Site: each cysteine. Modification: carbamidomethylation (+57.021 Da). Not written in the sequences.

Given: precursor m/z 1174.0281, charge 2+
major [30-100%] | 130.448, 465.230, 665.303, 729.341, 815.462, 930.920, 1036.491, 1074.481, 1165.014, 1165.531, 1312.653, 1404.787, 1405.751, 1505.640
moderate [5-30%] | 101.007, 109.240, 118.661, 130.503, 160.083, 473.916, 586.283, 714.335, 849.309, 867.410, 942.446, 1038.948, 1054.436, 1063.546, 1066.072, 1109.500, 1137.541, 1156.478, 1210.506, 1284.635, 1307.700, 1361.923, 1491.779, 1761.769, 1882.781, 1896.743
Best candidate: AQATDVQQTGHGVEMEAESSGSK (good, 90%)
Calculated mass: 2346.0394 Da
Matched intensity: 38%
Protein: Cupin 2 conserved barrel domain-containing protein (AXG93_3661s1370, A0A176VLB1)
Location: 65-87
Organism: Marchantia polymorpha
Measured neutral mass: 2346.042 Da
Peptide ends: one end was not made by the enzyme
Peak annotations:
y(5) 465.230
y(7) 665.303
y(10) 1054.436
y(12) 1210.506
y(15) 1505.640
y(17) 1761.769
y(18)++ 930.920
y(20)++ 1038.948
y(21)++ 1074.481
b(6) 586.283
b(7) 714.335
b(11) 1137.541
precursor-H2O++ 1165.014
precursor-NH3++ 1165.531

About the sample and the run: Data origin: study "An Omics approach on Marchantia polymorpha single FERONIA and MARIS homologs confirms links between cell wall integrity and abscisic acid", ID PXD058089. Sample source (organism): Marchantia polymorpha. Sample details: run type: fraction series; material: thallus with rhizoids; pooled conditions: Tak-1, Tak-2, Mpfer-1, Mpmri-1; extract: strong cation exchange fractionation; fraction: SCX fraction 5. The digesting enzyme was trypsin. Instrument: Q Exactive Plus (fragmentation by HCD).